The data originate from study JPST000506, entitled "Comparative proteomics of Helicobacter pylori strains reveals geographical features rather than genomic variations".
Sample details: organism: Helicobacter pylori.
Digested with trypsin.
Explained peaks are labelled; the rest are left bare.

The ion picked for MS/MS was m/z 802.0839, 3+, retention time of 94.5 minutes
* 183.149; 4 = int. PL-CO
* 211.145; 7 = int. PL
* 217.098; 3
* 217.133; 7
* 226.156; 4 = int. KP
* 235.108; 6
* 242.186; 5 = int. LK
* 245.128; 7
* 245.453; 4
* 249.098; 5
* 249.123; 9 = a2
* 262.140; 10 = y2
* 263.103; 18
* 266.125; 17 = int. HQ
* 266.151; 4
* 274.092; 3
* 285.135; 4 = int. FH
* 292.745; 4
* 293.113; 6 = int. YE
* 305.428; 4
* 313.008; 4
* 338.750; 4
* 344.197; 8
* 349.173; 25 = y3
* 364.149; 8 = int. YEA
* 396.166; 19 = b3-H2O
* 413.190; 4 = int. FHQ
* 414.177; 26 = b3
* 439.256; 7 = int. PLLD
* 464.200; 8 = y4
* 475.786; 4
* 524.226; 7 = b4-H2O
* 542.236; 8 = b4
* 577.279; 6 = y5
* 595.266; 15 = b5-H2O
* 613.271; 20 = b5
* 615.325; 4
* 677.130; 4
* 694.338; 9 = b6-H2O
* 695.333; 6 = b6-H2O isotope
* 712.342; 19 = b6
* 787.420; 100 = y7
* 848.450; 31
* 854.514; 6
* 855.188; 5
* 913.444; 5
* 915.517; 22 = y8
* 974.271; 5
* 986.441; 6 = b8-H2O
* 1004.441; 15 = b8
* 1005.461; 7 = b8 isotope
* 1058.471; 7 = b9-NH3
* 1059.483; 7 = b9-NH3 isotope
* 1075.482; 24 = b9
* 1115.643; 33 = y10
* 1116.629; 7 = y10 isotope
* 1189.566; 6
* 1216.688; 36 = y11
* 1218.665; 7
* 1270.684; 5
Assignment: EFHQAVYEAITSLKPLLDSDK
How sure: firm
PTMs: none
Formula: C109H170N26O35
Share of listed intensity explained: 76%
Backbone bonds with an ion: 14 of 20
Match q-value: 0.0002